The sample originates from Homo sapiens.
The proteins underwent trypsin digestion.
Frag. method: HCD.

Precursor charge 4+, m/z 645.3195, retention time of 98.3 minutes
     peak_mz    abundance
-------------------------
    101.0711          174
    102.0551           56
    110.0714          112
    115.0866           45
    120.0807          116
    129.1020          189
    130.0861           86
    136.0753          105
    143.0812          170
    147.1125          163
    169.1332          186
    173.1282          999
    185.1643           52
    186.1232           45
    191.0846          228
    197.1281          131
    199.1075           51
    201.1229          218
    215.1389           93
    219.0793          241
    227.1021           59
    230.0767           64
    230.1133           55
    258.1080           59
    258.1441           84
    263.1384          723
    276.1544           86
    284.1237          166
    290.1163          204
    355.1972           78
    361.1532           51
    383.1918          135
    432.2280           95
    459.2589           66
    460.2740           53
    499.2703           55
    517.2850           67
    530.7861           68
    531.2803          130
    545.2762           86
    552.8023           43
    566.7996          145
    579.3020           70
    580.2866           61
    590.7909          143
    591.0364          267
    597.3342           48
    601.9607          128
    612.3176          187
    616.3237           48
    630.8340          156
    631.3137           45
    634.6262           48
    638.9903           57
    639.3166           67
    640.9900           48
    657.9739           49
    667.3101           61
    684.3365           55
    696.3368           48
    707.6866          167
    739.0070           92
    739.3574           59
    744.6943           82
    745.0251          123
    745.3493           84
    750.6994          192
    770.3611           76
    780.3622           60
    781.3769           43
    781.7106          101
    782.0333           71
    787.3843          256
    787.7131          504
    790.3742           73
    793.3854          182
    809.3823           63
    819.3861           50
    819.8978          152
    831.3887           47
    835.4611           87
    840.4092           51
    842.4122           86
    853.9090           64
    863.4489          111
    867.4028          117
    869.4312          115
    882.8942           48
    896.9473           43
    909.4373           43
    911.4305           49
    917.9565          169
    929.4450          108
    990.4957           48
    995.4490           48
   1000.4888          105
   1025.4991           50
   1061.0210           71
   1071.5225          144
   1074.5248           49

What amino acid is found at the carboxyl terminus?
Lysine, symbol K.

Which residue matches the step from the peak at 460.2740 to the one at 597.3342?
The distance between the peaks is 137.0602, which fits the residue mass of histidine (H), 137.0589.

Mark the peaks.
147.1125: y1, 276.1544: y2, 460.2740: y4, 597.3342: y5, 840.4092: y13++, 896.9473: y14++, 640.9900: y15+++, 1025.4991: y16++, 1061.0210: y17++, 707.6866: y17+++, 750.6994: y18+++, 793.3854: y19+++, 201.1229: b2, 853.9090: b14++, 129.1020: y1-H2O, 130.0861: y1-NH3, 258.1441: y2-H2O, 173.1282: a2, 101.0711: imm Q, 102.0551: imm E, 110.0714: imm H, 120.0807: imm F

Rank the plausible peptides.
SLQEAEQLQREHEQFQHAIEK
Confidence: 99%

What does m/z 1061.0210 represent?
Assignment for m/z 1061.0210: y17++, i.e. the last 17 residues (AEQLQREHEQFQHAIEK), charge 2+.